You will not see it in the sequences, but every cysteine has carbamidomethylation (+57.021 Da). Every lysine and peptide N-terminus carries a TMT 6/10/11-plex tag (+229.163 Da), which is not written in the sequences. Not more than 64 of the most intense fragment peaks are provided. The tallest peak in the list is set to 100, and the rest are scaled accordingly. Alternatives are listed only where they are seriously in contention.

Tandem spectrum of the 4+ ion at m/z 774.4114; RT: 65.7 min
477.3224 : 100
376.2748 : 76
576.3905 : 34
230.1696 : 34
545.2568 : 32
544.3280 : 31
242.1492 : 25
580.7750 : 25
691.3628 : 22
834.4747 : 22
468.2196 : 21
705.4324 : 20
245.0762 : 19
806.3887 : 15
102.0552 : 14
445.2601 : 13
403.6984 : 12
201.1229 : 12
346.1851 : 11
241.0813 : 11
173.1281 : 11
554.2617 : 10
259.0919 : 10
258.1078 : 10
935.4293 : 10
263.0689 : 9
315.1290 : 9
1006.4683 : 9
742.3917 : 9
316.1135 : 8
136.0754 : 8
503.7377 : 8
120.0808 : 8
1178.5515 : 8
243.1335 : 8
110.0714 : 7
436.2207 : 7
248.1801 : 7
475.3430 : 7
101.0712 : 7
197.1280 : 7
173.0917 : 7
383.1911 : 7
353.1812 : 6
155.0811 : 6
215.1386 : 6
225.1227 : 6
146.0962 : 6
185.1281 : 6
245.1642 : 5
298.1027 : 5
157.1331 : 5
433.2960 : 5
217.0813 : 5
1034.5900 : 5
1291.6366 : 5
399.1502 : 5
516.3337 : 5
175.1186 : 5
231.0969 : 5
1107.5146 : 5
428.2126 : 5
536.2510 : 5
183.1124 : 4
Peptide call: SQVM[+15.9949]DEATALQLQEGLTSIEEVTK (almost certain)
Modifications: oxidation on M4
Elemental formula: C126[13C]8H226N30[15N]2O48S
Monoisotopic mass: 3093.6157 Da
Precursor mass error: +0.3 ppm
Matched intensity: 76%
Cleavages seen: 15 of 23
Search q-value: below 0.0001
Order not fixed by the main ion series: S1-Q2, Q11-T17, S18-I19
Fragment assignments: 477.3224 -> y2; 376.2748 -> y1; 576.3905 -> y3; 230.1696 -> tag ion; 544.3280 -> b3; 242.1492 -> internal LQ; 691.3628 -> b4; 834.4747 -> y5; 705.4324 -> y4; 245.0762 -> internal DE; 806.3887 -> b5; 102.0552 -> immonium E; 445.2601 -> b2; 201.1229 -> internal SI; 241.0813 -> internal EE-H2O; 173.1281 -> internal SI-CO; 259.0919 -> internal EE; 258.1078 -> internal QE; 935.4293 -> b6; 263.0689 -> internal M[+15.9949]D; 315.1290 -> internal QEG; 1006.4683 -> b7; 742.3917 -> b5-CH4SO; 316.1135 -> internal DEA; 1178.5515 -> b9; 243.1335 -> internal IE; 101.0712 -> immonium Q; 197.1280 -> internal LT-H2O; 173.0917 -> internal AT; 155.0811 -> internal AT-H2O; 215.1386 -> internal LT; 225.1227 -> internal IE-H2O; 185.1281 -> internal AL; 298.1027 -> internal DEA-H2O; 157.1331 -> internal AL-CO; 217.0813 -> internal DE-CO; 1034.5900 -> y7; 1291.6366 -> b10; 516.3337 -> a3; 231.0969 -> internal EE-CO; 1107.5146 -> b8; 428.2126 -> internal LQEG; 183.1124 -> internal SI-H2O

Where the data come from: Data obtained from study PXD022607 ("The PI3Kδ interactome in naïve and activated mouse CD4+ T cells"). The sample analysed here came from Mus musculus. The sample: material: CD4+ T cell blasts; extract: streptavidin affinity purification; mixed: p110δ-AviTag vs control pull-down, unstimulated vs TCR-stimulated. Peptides were produced with trypsin as the protease. Instrument: Q Exactive Plus, HCD.